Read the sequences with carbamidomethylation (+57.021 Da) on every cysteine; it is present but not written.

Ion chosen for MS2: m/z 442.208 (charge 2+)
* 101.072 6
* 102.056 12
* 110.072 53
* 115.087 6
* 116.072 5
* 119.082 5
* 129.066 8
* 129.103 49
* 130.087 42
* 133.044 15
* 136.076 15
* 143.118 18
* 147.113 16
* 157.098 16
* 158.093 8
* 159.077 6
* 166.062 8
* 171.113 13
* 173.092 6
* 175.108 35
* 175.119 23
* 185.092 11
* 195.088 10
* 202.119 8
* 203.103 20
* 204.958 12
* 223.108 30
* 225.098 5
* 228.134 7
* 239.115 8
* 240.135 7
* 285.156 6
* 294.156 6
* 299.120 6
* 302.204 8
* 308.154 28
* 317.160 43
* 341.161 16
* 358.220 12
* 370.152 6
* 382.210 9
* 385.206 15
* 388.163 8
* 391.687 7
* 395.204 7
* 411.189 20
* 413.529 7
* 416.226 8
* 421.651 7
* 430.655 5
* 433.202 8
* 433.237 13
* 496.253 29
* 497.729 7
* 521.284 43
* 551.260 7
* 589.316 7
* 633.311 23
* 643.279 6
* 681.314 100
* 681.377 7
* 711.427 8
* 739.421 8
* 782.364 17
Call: SYHTYGR
Estimated confidence: 90%
Elemental formula: C39H54N12O12; Share of listed intensity explained: 28%; Cleavages seen: 4 of 6; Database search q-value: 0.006; Source protein: Dedicator of cytokinesis protein 8 (DOCK8, Q8NF50); Organism: Homo sapiens; Measured neutral mass: 882.401 Da
Marked peaks: 110.072 (imm. H); 317.160 (y5(2+)); 223.108 (a2); 496.253 (y4); 308.154 (y5-H2O(2+)); 175.119 (y1); 633.311 (y5); 136.076 (imm. Y); 158.093 (y1-NH3); 433.202 (precursor-H2O(2+)); 388.163 (b3); 395.204 (y3); 370.152 (b3-H2O)

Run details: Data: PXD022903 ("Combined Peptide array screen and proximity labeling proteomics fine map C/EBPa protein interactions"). Source species: Homo sapiens. The peptides result from digestion with trypsin. How were the ions fragmented? By HCD.